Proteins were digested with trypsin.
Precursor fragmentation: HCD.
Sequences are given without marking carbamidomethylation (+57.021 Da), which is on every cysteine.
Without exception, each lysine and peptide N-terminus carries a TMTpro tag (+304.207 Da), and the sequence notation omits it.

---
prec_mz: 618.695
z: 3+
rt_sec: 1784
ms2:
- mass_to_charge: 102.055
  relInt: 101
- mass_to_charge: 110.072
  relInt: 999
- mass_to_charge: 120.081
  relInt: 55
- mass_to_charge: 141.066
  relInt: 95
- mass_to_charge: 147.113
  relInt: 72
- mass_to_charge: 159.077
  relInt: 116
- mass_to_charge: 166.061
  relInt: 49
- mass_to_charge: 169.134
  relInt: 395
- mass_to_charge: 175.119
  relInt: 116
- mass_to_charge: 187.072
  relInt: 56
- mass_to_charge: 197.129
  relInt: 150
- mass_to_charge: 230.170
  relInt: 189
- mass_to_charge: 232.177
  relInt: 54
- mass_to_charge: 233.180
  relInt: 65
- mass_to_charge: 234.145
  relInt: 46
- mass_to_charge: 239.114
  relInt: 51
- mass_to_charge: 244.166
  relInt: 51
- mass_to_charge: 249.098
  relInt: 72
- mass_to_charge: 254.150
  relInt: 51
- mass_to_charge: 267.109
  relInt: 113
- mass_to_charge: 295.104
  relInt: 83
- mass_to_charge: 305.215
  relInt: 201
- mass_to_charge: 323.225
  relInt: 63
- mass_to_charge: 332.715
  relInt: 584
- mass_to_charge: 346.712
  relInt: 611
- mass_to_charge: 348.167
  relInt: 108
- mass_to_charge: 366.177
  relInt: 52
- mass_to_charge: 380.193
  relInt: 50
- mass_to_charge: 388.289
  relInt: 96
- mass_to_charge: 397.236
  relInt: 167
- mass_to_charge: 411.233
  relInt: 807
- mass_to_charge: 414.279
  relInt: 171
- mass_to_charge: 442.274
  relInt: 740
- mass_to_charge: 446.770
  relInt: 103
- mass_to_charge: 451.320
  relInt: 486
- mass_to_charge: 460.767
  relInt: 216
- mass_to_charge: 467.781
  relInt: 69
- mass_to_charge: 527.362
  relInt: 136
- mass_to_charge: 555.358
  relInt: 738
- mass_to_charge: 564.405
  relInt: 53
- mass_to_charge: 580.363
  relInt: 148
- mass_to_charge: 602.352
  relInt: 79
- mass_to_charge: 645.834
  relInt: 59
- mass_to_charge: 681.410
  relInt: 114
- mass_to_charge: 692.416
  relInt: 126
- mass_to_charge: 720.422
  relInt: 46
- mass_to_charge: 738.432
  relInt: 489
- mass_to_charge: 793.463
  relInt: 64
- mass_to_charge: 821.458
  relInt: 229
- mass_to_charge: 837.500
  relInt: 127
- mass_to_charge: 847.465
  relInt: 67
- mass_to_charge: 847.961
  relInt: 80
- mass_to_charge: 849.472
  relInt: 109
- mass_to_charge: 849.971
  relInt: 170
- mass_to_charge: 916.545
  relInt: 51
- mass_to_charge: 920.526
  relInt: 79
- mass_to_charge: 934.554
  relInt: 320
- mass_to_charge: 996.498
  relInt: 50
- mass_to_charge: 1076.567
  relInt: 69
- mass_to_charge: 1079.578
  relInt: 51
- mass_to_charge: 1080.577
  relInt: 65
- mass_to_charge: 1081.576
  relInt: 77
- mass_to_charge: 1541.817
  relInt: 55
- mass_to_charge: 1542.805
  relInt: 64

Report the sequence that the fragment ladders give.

The precursor sits at m/z 618.695 with charge 3+, so the neutral mass is 1853.063 Da.

For the y series, read from the C-terminus and start from water plus a proton (19.018):
y1 451.320: +432.302 = K(+304.21)
y2 580.363: +129.043 = E
y3 681.410: +101.047 = T
y4 738.432: +57.022 = G
y5 837.500: +99.068 = V
y6 934.554: +97.054 = P
What remains between the final y ion and the whole peptide (MH+)? 919.52 = a gap, left open

Take a proton (1.007) as the start and read the b series from the N-terminus:
b1 442.274: +441.267 = H with the terminal +304.21
b2 555.358: +113.084 = L/I
b3 692.416: +137.058 = H
b4 821.458: +129.042 = E
b5 920.526: +99.068 = V

The match is HIHEVPVGTEK (calculated mass 1853.066 Da). The ladders do not distinguish L from I.

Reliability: secure
Matched peaks:
| m/z | ion |
|---|---|
| 102.06 | Imm-E |
| 110.07 | Imm-H |
| 141.07 | int(GT-H2O) |
| 159.08 | int(GT) |
| 169.13 | int(VP-CO) |
| 197.13 | int(VP) |
| 239.11 | int(HE-CO) |
| 249.10 | int(HE-H2O) |
| 254.15 | int(PVG) |
| 267.11 | int(HE) |
| 305.22 | tag ion |
| 346.71 | b3^2 |
| 348.17 | int(HEV-H2O) |
| 366.18 | int(HEV) |
| 380.19 | int(IHE) |
| 411.23 | b4^2 |
| 414.28 | a1 |
| 442.27 | b1 |
| 451.32 | y1 |
| 460.77 | b5^2 |
| 467.78 | y6^2 |
| 527.36 | a2 |
| 555.36 | b2 |
| 580.36 | y2 |
| 681.41 | y3 |
| 692.42 | b3 |
| 720.42 | y4-H2O |
| 738.43 | y4 |
| 793.46 | a4 |
| 821.46 | b4 |
| 837.50 | y5 |
| 916.55 | y6-H2O |
| 920.53 | b5 |
| 934.55 | y6 |